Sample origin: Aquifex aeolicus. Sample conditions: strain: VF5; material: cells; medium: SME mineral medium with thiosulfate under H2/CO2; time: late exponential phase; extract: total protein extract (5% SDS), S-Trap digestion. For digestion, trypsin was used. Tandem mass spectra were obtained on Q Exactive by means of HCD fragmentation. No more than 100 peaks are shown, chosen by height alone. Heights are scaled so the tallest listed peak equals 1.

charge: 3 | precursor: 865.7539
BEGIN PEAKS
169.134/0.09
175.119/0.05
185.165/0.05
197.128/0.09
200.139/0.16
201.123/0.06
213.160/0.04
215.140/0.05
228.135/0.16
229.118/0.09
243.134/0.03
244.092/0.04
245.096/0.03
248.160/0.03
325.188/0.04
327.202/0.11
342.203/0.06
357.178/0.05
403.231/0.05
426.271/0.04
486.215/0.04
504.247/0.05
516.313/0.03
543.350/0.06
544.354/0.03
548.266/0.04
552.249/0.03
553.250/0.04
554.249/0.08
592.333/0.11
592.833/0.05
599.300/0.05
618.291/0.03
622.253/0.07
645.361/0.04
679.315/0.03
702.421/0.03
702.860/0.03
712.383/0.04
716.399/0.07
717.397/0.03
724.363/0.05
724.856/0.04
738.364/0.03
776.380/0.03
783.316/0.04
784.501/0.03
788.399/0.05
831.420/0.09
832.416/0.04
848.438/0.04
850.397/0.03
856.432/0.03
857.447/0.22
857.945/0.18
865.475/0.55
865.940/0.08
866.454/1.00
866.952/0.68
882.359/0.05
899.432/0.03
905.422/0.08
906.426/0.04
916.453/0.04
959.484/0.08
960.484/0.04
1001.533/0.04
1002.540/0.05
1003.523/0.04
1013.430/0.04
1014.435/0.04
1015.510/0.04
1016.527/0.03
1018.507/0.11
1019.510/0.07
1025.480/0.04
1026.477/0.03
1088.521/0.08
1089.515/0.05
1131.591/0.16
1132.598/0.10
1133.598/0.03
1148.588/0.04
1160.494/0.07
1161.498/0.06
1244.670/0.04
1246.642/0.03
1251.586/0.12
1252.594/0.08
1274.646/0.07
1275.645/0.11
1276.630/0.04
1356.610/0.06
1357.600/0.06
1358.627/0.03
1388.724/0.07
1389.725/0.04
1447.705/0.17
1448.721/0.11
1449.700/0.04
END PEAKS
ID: NIVVTPM[Oxidation]TFEPVYEQDAEIVER
Confidence in the match: probable
Modifications: oxidation on M7 | Mass error: -6.8 ppm | Intensity explained: 22% | Backbone bonds with an ion: 13 of 21 | Species: Aquifex aeolicus | Order not shown by the fragments: N1-I2, T5-E10, P11-V12, V20-E21
Peak assignments: {"1447.71": "y12", "200.14": "a2", "228.14": "b2", "1251.59": "y10", "1448.72": "y12 13C", "327.20": "b3", "831.42": "y7", "1252.59": "y10 13C", "1088.52": "y9", "959.48": "y8", "622.25": "internal PM[Oxidation]TFE", "716.40": "y6", "342.20": "internal EIV", "403.23": "y3", "175.12": "y1", "1089.52": "y9 13C", "724.36": "y12^2", "426.27": "b4", "832.42": "y7 13C", "960.48": "y8 13C", "645.36": "y5", "516.31": "y4", "717.40": "y6 13C"}